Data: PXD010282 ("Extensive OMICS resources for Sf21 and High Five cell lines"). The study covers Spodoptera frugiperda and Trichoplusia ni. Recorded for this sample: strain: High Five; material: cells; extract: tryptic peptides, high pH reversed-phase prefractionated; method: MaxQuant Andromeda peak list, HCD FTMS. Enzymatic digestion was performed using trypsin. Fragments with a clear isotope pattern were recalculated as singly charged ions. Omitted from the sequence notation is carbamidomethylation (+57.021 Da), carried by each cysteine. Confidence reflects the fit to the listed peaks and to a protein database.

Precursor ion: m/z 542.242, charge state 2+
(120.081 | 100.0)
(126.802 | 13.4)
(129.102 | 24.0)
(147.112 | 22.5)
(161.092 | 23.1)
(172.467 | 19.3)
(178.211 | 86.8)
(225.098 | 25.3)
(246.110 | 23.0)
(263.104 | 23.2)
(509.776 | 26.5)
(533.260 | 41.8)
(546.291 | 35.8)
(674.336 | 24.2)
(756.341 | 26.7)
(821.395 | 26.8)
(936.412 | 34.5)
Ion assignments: 120.081 is imm F; 546.291 is y5; 936.412 is y8; 821.395 is y7; 674.336 is y6; 129.102 is y1-H2O; 263.104 is b2; 147.112 is y1
Candidate: FDM(ox)QGNIDK
Assignment confidence: very strong
Lower-ranked matches: none
Mods: oxidation on M3; Calculated monoisotopic mass: 1082.4703 Da; Share of listed intensity explained: 50%; Cleavages seen: 5 of 8; Observed mass: 1082.469 Da